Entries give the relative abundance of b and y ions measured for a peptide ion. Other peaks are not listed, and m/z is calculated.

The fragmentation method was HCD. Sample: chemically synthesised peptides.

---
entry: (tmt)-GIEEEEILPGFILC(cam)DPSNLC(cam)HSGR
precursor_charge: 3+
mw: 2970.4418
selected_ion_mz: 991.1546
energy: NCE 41
data:
  175.119: 3  # y1
  232.140: 3  # y2
  287.192: 4  # b1
  319.172: 6  # y3
  400.276: 10  # b2
  456.231: 8  # y4
  514.241: 3  # y9²⁺
  529.318: 15  # b3
  616.262: 8  # y5
  658.361: 21  # b4
  729.346: 4  # y6
  787.404: 39  # b5
  843.389: 4  # y7
  916.446: 100  # b6
  930.421: 4  # y8
  1027.474: 67  # y9
  1029.530: 39  # b7
  1142.614: 17  # b8
  1296.688: 2  # b10
  1302.531: 5  # y11
  1415.615: 5  # y12
  1528.699: 1  # y13

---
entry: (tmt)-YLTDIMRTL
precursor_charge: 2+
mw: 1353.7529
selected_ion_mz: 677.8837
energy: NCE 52
data:
  132.102: 10  # y1
  233.150: 14  # y2
  389.251: 9  # y3
  393.234: 78  # b1
  506.318: 31  # b2
  520.291: 25  # y4
  607.365: 12  # b3
  633.375: 15  # y5
  722.392: 100  # b4
  748.402: 4  # y6
  835.476: 4  # b5
  849.450: 3  # y7

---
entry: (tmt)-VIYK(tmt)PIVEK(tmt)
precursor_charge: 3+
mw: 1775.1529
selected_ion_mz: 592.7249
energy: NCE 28
data:
  329.239: 28  # b1
  376.276: 20  # y1
  442.323: 12  # b2
  481.826: 100  # b4²⁺
  505.318: 16  # y2
  586.394: 22  # y6²⁺
  586.894: 38  # b6²⁺
  604.387: 12  # y3
  605.386: 11  # b3
  636.428: 23  # b7²⁺
  667.926: 25  # y7²⁺
  700.950: 19  # b8²⁺
  724.468: 53  # y8²⁺
  814.524: 36  # y5

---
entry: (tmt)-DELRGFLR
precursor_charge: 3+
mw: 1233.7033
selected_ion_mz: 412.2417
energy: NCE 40
data:
  175.119: 100  # y1
  218.139: 2  # y3²⁺
  288.203: 22  # y2
  324.701: 7  # y5²⁺
  345.197: 99  # b1
  372.216: 18  # b4²⁺
  381.243: 46  # y6²⁺
  400.727: 22  # b5²⁺
  435.271: 13  # y3
  445.764: 25  # y7²⁺
  474.240: 97  # b2
  492.293: 92  # y4
  587.324: 16  # b3
  800.446: 1  # b5
  947.515: 1  # b6

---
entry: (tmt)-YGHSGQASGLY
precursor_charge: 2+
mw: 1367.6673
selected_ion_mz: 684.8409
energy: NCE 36
data:
  182.081: 8  # y1
  295.165: 5  # y2
  366.187: 18  # b5²⁺
  393.234: 6  # b1
  430.217: 100  # b6²⁺
  450.255: 11  # b2
  465.735: 45  # b7²⁺
  509.251: 13  # b8²⁺
  537.762: 34  # b9²⁺
  587.314: 33  # b3
  594.304: 3  # b10²⁺
  674.346: 14  # b4
  731.367: 24  # b5
  859.426: 21  # b6
  930.463: 7  # b7
  1017.495: 3  # b8
  1074.517: 8  # b9

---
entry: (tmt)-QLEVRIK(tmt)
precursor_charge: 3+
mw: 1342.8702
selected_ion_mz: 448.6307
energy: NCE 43
data:
  323.234: 6  # y3²⁺
  358.229: 100  # b1
  372.768: 80  # y4²⁺
  376.276: 82  # y1
  428.266: 15  # b5²⁺
  471.313: 67  # b2
  489.360: 56  # y2
  600.355: 79  # b3
  699.424: 12  # b4
  744.529: 2  # y4
  986.656: 2  # y6

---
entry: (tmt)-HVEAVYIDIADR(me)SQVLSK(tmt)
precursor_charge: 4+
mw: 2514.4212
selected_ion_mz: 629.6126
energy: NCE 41
data:
  184.118: 5  # b1²⁺
  233.652: 7  # b2²⁺
  298.174: 63  # b3²⁺
  333.692: 75  # b4²⁺
  367.229: 100  # b1
  376.276: 21  # y1
  383.226: 3  # b5²⁺
  463.308: 49  # y2
  466.298: 41  # b2
  530.837: 18  # y7²⁺
  576.392: 26  # y3
  588.351: 5  # y8²⁺
  595.340: 85  # b3
  623.869: 14  # y9²⁺
  666.377: 94  # b4
  675.460: 9  # y4
  680.411: 22  # y10²⁺
  737.925: 20  # y11²⁺
  765.446: 44  # b5
  794.467: 8  # y12²⁺
  803.519: 3  # y5
  875.999: 2  # y13²⁺
  890.551: 9  # y6
  928.509: 8  # b6
  1156.620: 3  # b8

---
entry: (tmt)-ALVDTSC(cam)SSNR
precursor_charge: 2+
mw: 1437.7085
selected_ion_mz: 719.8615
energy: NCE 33
data:
  175.119: 46  # y1
  289.162: 5  # y2
  301.207: 62  # b1
  376.194: 5  # y3
  414.291: 57  # b2
  463.226: 8  # y4
  513.360: 28  # b3
  623.257: 6  # y5
  628.387: 100  # b4
  729.434: 12  # b5
  811.336: 89  # y7
  816.466: 12  # b6
  926.363: 29  # y8
  976.497: 8  # b7
  1025.432: 25  # y9
  1063.529: 8  # b8
  1138.516: 23  # y10
  1150.561: 5  # b9
  1264.604: 9  # b10